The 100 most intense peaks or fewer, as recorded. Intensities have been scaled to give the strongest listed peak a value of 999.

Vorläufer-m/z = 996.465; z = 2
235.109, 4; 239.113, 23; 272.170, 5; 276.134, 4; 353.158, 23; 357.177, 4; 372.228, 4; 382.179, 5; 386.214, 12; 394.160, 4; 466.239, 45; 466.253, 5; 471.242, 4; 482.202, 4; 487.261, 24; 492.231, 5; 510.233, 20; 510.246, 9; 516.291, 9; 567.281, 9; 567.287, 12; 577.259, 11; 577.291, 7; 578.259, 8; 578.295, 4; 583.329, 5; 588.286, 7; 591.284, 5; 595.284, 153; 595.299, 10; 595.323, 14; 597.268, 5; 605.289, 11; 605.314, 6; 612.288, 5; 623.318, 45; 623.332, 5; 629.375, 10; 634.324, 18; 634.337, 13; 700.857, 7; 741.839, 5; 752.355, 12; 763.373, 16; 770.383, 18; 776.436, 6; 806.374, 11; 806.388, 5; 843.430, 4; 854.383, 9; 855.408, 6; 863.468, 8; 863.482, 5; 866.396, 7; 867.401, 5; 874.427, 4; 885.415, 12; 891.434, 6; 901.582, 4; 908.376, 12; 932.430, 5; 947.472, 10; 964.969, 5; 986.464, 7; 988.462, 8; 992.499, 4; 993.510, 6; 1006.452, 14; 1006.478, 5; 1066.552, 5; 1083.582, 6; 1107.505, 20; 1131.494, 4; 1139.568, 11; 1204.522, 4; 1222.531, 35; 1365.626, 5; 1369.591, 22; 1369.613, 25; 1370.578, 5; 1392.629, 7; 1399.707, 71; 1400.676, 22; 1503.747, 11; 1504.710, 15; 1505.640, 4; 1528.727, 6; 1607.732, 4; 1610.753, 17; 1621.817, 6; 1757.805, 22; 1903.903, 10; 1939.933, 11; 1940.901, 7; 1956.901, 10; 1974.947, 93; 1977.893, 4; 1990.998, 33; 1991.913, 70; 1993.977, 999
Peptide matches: {"SFFQLFDTDQEFTNPR": "strong, 90%"}
Modifications: none | Elemental formula: C91H126N22O29 | Intensity explained: 18% | Cleavages seen: 13 of 15 | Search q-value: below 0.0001 | From protein: DUF177 domain-containing protein (D1631_17795, A0A3M7TKG2) | Position in protein: 28-43 | Protein's organism: Chryseobacterium nematophagum | Residues the ladder does not order: S1-F2, P15-R16
Fragment assignments:
mz,ion
235.109,b2
272.170,y2
382.179,b3
386.214,y3
487.261,y4
492.231,b4-H2O
510.233,b4
595.323,a5
605.314,b5-H2O
623.318,b5
634.337,y5
741.839,y12²⁺
763.373,y6
770.383,b6
885.415,b7
891.434,y7
986.464,b8
1006.452,y8
1107.505,y9
1204.522,y10-H2O
1222.531,y10
1369.613,y11
1505.640,b12
1610.753,y13
1757.805,y14
1991.913,precursor

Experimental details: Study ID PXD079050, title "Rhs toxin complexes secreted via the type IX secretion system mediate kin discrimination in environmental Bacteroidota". The biological material was derived from Chryseobacterium nematophagum. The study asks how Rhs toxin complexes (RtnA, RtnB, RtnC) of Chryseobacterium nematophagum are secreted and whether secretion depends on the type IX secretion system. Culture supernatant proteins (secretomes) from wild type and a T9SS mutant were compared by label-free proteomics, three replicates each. enzyme=trypsin. The experiment used timsTOF HT as its mass spectrometer.